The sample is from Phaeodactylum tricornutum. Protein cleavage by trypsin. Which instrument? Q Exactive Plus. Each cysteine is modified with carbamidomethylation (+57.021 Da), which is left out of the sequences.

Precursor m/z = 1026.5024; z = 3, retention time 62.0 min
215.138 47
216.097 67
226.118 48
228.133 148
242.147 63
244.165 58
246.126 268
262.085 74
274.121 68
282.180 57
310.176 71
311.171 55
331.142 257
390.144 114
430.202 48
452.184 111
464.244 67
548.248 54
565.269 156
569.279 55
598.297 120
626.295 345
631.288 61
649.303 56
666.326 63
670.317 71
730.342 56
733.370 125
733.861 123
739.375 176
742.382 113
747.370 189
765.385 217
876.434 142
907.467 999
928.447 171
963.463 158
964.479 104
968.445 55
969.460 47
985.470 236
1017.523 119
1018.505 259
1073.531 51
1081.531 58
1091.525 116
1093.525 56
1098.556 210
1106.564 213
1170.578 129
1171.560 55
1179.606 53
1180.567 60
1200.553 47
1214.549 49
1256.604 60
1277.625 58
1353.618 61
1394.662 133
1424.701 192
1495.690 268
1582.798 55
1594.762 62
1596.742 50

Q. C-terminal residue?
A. K, lysine.

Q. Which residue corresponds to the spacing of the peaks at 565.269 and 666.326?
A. It works out to 101.057, which fits threonine (T) (residue mass 101.048).

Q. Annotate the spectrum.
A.
310.176  y2 +YK
569.279  y4 +CV
626.295  y5 +G
739.375  y6 +L
907.467  y8 +PA
1106.564  y10 +AQ
1394.662  y12 +CQ
1495.690  y13 +T
1594.762  y14 +V
452.184  b4
565.269  b5 +I
666.326  b6 +T
765.385  b7 +V
928.447  b8 +Y
985.470  b9 +G
1098.556  b10 +I
1256.604  b12 +GT
742.382  b14++ +NL
1582.798  b15 +V
1018.505  y9-NH3
548.248  b5-NH3
649.303  b6-NH3
747.370  b7-H2O
968.445  b9-NH3
1081.531  b10-NH3
1353.618  b13-NH3
733.370  b14-H2O++
733.861  b14-NH3++
216.097  a2
215.138  IT internal
226.118  QP internal
228.133  NL internal
242.147  ALG internal
262.085  TC internal
282.180  PAL internal
331.142  LGC internal
390.144  TCQ internal
598.297  PALGCV internal

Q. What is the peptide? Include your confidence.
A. {"QDHAITVYGIGTNLVTCQAQPALGCVYK": "fairly high, 90%"}

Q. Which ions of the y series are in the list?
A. y2, y4, y5, y6, y8, y10, y12, y13 and y14.

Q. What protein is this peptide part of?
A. Nicotinate phosphoribosyltransferase (PTTT1_LOCUS23215, A0A8J9X3K5), residues 388 to 415.

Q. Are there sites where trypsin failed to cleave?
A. Missed cleavages: none.

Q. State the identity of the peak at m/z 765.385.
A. Assignment for m/z 765.385: b7, i.e. the first 7 residues (QDHAITV), charge 1+.